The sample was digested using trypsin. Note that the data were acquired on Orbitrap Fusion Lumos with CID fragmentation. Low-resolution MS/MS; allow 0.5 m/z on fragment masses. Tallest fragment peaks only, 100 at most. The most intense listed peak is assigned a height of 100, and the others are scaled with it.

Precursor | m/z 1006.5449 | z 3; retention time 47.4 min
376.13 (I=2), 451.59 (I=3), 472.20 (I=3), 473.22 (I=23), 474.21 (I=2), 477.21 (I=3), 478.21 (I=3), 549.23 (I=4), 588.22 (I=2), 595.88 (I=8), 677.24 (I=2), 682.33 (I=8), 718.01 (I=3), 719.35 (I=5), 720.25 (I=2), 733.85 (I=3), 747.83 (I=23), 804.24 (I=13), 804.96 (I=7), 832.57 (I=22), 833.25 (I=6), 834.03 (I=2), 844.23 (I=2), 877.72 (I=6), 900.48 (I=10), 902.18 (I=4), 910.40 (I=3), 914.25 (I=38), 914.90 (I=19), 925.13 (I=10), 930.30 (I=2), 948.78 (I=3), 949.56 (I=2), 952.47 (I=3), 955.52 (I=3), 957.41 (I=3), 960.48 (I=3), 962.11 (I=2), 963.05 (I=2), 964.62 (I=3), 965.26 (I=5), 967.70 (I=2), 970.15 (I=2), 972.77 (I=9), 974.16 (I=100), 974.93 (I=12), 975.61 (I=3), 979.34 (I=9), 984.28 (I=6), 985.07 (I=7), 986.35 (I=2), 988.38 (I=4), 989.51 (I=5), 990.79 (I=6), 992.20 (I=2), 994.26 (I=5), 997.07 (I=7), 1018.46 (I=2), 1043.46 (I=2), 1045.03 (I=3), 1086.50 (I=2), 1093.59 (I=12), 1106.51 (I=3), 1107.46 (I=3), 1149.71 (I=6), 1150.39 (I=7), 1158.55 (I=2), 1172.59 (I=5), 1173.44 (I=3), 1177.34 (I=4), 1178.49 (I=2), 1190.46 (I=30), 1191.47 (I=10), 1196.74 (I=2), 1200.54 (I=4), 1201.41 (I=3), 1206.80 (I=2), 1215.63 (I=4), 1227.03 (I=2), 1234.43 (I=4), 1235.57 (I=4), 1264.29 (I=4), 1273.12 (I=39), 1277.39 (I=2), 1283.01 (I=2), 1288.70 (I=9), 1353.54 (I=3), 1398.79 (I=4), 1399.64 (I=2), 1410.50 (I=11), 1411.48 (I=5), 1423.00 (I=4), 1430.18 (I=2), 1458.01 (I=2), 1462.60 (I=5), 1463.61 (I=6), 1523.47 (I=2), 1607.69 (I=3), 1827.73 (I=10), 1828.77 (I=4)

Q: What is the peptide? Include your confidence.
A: [+229.1629]-EK[+229.1629]ADAIYNMIGYPNFIMDPK[+229.1629] [99%]

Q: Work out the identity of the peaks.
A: 376.13 y1+; 473.22 y2+; 588.22 y3+; 719.35 y4+; 979.34 y6+; 1190.46 y8+; 1353.54 y9+; 1410.50 y10+; 1523.47 y11+; 1086.50 b6+; 747.83 b9++; 1607.69 b10+; 804.24 b10++; 1827.73 b12+; 914.25 b12++; 1215.63 b17++; 1273.12 b18++; 832.57 y5+ or b11++; 1093.59 b15++ or y7+; 474.21 y2+ isotope; 720.25 y4+ isotope; 1191.47 y8+ isotope; 1411.48 y10+ isotope; 1828.77 b12+ isotope

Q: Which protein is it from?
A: Endothelin-converting enzyme 1 (ECE1, P42892), residues 495 to 514.

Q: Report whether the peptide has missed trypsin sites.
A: It contains 1, located after K2.

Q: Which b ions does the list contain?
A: b6, b9, b10, b12, b17 and b18.

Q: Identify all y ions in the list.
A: y1, y2, y3, y4, y6, y8, y9, y10 and y11.